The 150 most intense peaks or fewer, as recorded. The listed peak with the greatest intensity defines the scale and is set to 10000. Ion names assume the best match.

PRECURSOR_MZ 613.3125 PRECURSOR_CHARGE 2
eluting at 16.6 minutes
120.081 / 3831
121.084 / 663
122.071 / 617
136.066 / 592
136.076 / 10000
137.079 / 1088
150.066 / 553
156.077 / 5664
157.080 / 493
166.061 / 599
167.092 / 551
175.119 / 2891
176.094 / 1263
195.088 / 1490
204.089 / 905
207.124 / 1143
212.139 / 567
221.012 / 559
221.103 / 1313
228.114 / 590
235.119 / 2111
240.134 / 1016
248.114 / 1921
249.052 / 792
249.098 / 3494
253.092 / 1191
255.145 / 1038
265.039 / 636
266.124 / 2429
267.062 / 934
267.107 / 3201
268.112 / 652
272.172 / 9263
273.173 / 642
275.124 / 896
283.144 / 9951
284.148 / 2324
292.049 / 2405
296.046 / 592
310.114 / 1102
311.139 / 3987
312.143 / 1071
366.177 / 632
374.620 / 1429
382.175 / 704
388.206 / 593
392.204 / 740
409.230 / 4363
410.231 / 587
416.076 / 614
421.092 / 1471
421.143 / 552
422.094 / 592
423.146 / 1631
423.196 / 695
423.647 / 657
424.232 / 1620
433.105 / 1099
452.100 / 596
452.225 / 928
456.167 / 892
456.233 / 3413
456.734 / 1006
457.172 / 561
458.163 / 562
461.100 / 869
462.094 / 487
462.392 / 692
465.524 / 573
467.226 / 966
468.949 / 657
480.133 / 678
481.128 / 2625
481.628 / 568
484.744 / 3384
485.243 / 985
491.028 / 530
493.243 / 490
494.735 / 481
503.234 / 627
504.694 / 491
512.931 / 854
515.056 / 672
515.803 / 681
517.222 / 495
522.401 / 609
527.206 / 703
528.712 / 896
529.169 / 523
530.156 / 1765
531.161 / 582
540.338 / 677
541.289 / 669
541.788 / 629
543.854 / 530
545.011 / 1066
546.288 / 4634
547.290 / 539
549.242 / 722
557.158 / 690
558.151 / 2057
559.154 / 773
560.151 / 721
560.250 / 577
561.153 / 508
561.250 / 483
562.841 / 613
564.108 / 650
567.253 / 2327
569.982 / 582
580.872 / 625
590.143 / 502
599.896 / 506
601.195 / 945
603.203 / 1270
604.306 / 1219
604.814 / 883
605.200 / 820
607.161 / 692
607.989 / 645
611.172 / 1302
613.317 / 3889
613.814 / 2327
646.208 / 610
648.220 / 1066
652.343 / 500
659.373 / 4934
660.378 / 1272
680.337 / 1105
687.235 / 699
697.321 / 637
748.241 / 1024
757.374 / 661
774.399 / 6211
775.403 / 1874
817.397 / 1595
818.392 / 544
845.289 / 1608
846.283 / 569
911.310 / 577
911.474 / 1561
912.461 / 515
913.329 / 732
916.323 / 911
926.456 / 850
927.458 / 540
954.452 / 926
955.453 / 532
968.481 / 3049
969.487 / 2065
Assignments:
- 175.119: y1
- 272.172: y2
- 409.230: y3
- 546.288: y4
- 659.373: y5
- 774.399: y6
- 456.233: y7++
- 968.481: y8
- 484.744: y8++
- 541.289: y9++
- 452.225: b5
- 567.253: b6
- 680.337: b7
- 817.397: b8
- 954.452: b9
- 255.145: y2-NH3
- 392.204: y3-NH3
- 757.374: y6-NH3
- 240.134: b3-H2O
- 549.242: b6-H2O
- 275.124: b6-H2O++
- 424.232: a5
- 652.343: a7
- 926.456: a9
- 604.306: prec-H2O++
- 613.317: prec++
- 310.114: int. GHD
- 366.177: int. HDI
- 388.206: int. IHH
- 423.196: int. LGHD
- 503.234: int. HDIH
- 273.173: y2 isotope
- 410.231: y3 isotope
- 456.734: y7++ isotope
- 485.243: y8++ isotope
- 541.788: y9++ isotope
- 547.290: y4 isotope
- 604.814: prec-H2O++ isotope
- 613.814: prec++ isotope
- 660.378: y5 isotope
- 775.403: y6 isotope
- 927.458: a9 isotope
- 955.453: b9 isotope
- 969.487: y8 isotope
Leading candidate: GSLGHDIHHPR (99%)
Monoisotopic mass: 1224.6112 Da | Precursor mass error: -0.6 ppm | Backbone bonds with an ion: 9 of 10 | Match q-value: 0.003 | Observed mass: 1224.610 Da | Termini: one end was not made by the enzyme | Order taken from the database: G1-S2

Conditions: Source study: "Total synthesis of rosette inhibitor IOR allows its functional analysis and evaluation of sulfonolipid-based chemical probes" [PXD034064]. The peptides come from proteins digested with trypsin.